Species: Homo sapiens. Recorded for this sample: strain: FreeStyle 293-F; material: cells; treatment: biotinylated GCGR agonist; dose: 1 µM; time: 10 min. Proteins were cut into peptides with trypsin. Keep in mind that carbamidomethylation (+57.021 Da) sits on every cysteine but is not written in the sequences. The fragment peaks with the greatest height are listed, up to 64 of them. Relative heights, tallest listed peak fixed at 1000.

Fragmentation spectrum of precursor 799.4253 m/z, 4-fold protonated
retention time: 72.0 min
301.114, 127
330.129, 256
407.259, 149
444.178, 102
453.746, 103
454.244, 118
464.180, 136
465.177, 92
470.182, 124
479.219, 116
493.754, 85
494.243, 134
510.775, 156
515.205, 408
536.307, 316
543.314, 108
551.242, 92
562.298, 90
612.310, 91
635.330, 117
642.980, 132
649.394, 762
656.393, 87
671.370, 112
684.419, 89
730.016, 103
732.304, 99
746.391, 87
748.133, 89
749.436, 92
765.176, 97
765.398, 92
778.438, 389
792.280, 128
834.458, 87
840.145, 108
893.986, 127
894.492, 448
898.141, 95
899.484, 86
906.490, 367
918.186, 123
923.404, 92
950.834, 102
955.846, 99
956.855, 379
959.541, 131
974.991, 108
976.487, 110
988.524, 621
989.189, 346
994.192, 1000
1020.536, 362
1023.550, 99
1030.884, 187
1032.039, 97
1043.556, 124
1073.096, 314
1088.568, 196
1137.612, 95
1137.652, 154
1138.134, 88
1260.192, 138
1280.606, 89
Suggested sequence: DVDNAYMIKVELQSKVDLLNQEIEFLK, 99%
Modified residues: none
Error: +4.4 ppm
Matched intensity: 48%
Backbone bonds with an ion: 13 of 26
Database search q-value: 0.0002
Source protein: Keratin, type II cytoskeletal 2 epidermal (KRT2, P35908)
Location: 288-314
Species: Homo sapiens
Peak annotations:
301.114, 127 = int(DNA)
330.129, 256 = b3
407.259, 149 = y3
444.178, 102 = b4
453.746, 103 = y7²⁺
454.244, 118 = y7²⁺ isotope
464.180, 136 = int(DNAY)
465.177, 92 = none
470.182, 124 = none
479.219, 116 = none
493.754, 85 = none
494.243, 134 = none
510.775, 156 = y8²⁺
515.205, 408 = b5
536.307, 316 = y4
543.314, 108 = none
551.242, 92 = none
562.298, 90 = none
612.310, 91 = none
635.330, 117 = none
642.980, 132 = none
649.394, 762 = y5
656.393, 87 = none
671.370, 112 = none
684.419, 89 = none
730.016, 103 = none
732.304, 99 = none
746.391, 87 = none
748.133, 89 = none
749.436, 92 = none
765.176, 97 = none
765.398, 92 = none
778.438, 389 = y6
792.280, 128 = b7-NH3
834.458, 87 = none
840.145, 108 = none
893.986, 127 = y15-NH3²⁺
894.492, 448 = none
898.141, 95 = none
899.484, 86 = none
906.490, 367 = y7
918.186, 123 = none
923.404, 92 = none
950.834, 102 = none
955.846, 99 = y24³⁺
956.855, 379 = none
959.541, 131 = none
974.991, 108 = b17²⁺
976.487, 110 = none
988.524, 621 = none
989.189, 346 = none
994.192, 1000 = y25³⁺
1020.536, 362 = y8
1023.550, 99 = y17²⁺
1030.884, 187 = none
1032.039, 97 = none
1043.556, 124 = none
1073.096, 314 = y18²⁺
1088.568, 196 = none
1137.612, 95 = none
1137.652, 154 = none
1138.134, 88 = none
1260.192, 138 = none
1280.606, 89 = none